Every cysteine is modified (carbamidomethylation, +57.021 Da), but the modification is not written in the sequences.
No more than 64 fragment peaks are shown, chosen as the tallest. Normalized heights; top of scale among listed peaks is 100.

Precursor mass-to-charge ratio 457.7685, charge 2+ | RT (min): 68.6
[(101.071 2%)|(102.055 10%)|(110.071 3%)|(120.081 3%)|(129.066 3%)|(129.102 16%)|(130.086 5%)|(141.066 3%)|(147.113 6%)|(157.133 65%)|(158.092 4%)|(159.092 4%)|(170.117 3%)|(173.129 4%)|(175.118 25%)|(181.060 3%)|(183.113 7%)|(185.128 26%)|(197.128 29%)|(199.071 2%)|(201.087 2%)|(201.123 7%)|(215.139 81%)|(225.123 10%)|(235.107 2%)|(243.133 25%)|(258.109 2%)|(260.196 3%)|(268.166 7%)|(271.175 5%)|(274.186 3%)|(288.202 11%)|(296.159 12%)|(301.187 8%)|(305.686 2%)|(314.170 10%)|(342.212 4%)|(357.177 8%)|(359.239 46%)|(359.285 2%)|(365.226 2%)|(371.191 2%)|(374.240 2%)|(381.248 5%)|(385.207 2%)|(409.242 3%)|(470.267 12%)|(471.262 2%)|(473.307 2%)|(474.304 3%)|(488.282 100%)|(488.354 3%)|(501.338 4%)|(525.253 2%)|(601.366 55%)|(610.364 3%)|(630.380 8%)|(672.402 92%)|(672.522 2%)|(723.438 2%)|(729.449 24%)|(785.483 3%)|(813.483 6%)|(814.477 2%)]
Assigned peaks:
| m/z | ion |
|---|---|
| 175.118 | y1 +R |
| 288.202 | y2 +L |
| 359.239 | y3 +A |
| 488.282 | y4 +E |
| 601.366 | y5 +L |
| 301.187 | y5++ |
| 672.402 | y6 +A |
| 785.483 | y7 +L |
| 243.133 | b2 +EL |
| 314.170 | b3 +A |
| 158.092 | y1-NH3 |
| 271.175 | y2-NH3 |
| 342.212 | y3-NH3 |
| 470.267 | y4-H2O |
| 225.123 | b2-H2O |
| 296.159 | b3-H2O |
| 409.242 | b4-H2O |
| 102.055 | a1 |
| 215.139 | a2 |
| 157.133 | int(LA-CO) |
| 185.128 | int(LA) |
| 201.087 | int(EA) |
| 385.207 | int(ALEA) |
First choice: ELALEALR (0.99)
Mods: none
Formula: C40H71N11O13
Mass error: -0.9 ppm
Backbone bonds with an ion: 7 of 7
Observed mass: 913.522 Da

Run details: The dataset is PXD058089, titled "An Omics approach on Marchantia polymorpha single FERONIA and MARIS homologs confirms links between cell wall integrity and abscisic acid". Sampled organism(s): Marchantia polymorpha. The sample: run type: fraction series; material: thallus with rhizoids; pooled conditions: Tak-1, Tak-2, Mpfer-1, Mpmri-1; extract: strong cation exchange fractionation; fraction: SCX fraction 7. Enzyme: trypsin. The instrument was Q Exactive Plus, and the fragmentation method was HCD.